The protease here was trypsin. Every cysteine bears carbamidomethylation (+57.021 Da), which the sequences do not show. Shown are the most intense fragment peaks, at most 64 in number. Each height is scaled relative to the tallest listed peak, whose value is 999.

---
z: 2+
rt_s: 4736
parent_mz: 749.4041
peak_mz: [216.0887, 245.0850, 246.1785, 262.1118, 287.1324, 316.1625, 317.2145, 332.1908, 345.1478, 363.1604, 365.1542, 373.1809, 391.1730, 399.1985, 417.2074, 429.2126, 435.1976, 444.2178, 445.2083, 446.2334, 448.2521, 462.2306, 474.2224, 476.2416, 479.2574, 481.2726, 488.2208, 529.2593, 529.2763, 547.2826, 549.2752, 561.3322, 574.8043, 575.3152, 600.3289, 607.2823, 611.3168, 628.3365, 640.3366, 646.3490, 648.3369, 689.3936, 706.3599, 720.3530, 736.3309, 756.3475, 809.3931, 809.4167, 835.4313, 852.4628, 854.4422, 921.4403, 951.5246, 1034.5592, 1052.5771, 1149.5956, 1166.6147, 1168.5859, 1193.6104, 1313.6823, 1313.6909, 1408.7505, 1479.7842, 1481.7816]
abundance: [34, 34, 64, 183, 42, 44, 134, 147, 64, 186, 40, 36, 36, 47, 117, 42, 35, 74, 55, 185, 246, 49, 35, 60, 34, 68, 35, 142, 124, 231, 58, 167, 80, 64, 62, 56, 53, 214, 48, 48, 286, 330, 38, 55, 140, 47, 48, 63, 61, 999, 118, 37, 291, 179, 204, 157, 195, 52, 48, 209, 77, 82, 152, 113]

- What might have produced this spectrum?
  AIFNTVYQLMAVK
Assignment confidence: 99%
Competing matches: nothing close

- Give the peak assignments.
  246.18 y2+ +VK, 317.21 y3+ +A, 448.25 y4+ +M, 561.33 y5+ +L, 689.39 y6+ +Q, 852.46 y7+ +Y, 951.52 y8+ +V, 1052.58 y9+ +T, 1166.61 y10+ +N, 1313.69 y11+ +F, 332.19 b3+ +AIF, 446.23 b4+ +N, 547.28 b5+ +T, 646.35 b6+ +V, 809.42 b7+ +Y, 835.43 y7-NH3+, 1034.56 y9-H2O+, 1149.60 y10-NH3+, 574.80 y10-H2O++, 648.34 y11-H2O++, 1408.75 y12-H2O+, 429.21 b4-NH3+, 529.28 b5-H2O+, 628.34 b6-H2O+, 363.16 internal-FNT, 462.23 internal-FNTV, 476.24 internal-IFNT

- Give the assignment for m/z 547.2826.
  The annotation at m/z 547.2826 is b5+, which stands for the first 5 residues (AIFNT), charge 1+.

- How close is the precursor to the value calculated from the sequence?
  Calculation gives m/z 749.4103, hence an error of -8.3 ppm.

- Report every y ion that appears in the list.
  y2, y3, y4, y5, y6, y7, y8, y9, y10 and y11.